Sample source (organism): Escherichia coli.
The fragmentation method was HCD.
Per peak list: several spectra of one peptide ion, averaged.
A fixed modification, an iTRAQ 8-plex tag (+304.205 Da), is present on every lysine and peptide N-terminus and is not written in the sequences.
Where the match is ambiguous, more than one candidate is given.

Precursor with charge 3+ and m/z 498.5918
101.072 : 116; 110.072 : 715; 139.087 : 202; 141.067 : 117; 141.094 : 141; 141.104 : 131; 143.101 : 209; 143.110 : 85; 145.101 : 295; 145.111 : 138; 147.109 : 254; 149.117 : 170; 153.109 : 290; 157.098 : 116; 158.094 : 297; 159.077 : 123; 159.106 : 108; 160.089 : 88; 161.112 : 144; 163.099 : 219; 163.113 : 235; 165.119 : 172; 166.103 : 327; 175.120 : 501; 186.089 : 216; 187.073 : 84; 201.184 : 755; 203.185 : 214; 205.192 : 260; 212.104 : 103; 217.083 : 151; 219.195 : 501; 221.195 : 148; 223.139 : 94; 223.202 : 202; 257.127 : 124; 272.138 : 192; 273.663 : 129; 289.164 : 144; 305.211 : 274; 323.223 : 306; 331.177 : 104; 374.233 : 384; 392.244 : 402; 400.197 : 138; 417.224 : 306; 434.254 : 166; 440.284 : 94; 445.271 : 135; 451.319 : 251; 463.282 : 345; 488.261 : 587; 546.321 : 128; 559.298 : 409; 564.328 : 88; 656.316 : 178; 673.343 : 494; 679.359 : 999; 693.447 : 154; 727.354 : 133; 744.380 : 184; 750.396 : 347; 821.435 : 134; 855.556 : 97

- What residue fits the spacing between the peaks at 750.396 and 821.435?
  Taking the difference yields 71.039, in agreement with alanine (A), residue mass 71.037.

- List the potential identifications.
  SATDAANAAQNR, near certain, 99%

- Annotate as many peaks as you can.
  101.072 is imm(Q) | 158.094 is y1-NH3 | 159.077 is internal DA-CO | 175.120 is y1 | 186.089 is internal AN | 187.073 is internal DA | 217.083 is internal TD | 257.127 is internal AAN | 272.138 is y2-NH3 | 289.164 is y2 | 305.211 is whole tag | 392.244 is b1 | 400.197 is y3-NH3 | 417.224 is y3 | 445.271 is b2-H2O | 463.282 is b2 | 488.261 is y4 | 546.321 is b3-H2O | 559.298 is y5 | 564.328 is b3 | 656.316 is y6-NH3 | 673.343 is y6 | 679.359 is b4 | 727.354 is y7-NH3 | 744.380 is y7 | 750.396 is b5 | 821.435 is b6

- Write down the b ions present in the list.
  b1, b2, b3, b4, b5 and b6.

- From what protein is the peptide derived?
  Outer membrane protein assembly factor BamC (bamC, P0A903), residues 212 to 223.

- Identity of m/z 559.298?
  m/z 559.298 corresponds to y5, i.e. the last 5 residues (AAQNR), charge 1+.